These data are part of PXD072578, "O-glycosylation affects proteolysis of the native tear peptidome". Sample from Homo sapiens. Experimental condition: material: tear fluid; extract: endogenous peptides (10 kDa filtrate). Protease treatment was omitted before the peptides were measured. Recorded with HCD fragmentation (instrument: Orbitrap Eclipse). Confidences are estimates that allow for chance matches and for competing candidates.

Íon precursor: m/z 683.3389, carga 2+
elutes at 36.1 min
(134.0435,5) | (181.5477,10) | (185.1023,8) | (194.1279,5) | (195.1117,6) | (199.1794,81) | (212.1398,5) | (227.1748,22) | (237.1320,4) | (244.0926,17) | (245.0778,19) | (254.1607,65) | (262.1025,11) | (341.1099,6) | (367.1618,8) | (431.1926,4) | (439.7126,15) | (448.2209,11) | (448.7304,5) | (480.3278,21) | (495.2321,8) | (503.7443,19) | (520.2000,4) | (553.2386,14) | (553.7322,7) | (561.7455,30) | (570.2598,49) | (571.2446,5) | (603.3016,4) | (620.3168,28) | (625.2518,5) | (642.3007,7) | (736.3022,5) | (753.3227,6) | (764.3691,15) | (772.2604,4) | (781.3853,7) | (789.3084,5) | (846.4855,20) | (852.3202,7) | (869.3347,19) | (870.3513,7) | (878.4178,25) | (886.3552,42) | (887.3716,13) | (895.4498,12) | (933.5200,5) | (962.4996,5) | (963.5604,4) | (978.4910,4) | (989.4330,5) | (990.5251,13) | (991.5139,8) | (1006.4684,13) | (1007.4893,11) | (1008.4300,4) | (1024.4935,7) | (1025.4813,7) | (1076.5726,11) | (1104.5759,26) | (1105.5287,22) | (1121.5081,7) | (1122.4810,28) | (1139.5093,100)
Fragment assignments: y1 +D (134.04), y2 +Q (262.10), y5 +SGN (520.20), y8 +PGD (789.31), y9 +P (886.36), y11 +PR (1139.51), y11(2+) (570.26), b2 +LL (227.17), b4 +PR (480.33), b8 (846.49), b9 +S (933.52), b10 +G (990.53), b11 +N (1104.58), y2-18 (244.09), y2-17 (245.08), y8-17 (772.26), y9-17 (869.33), y11-18 (1121.51), y11-17 (1122.48), y11-17(2+) (561.75), a2 (199.18), internal PP (195.11), internal PR (254.16), internal PPGD (367.16), internal PRPPGD (620.32)
First choice: LLPRPPGDSGNQD
Match probability: 0.99
Elemental formula: C57H92N18O21
Theoretical neutral mass: 1364.6684 Da
Mass error: -3.8 ppm
Share of listed intensity explained: 65%
Bond coverage: 8 of 12
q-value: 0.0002
Protein: Proline-rich protein 4 (PRR4, Q16378)
Location: 54-66
Organism: Homo sapiens
Observed mass: 1364.663 Da
Residues whose order the peaks leave open: P3-R4, P6-D8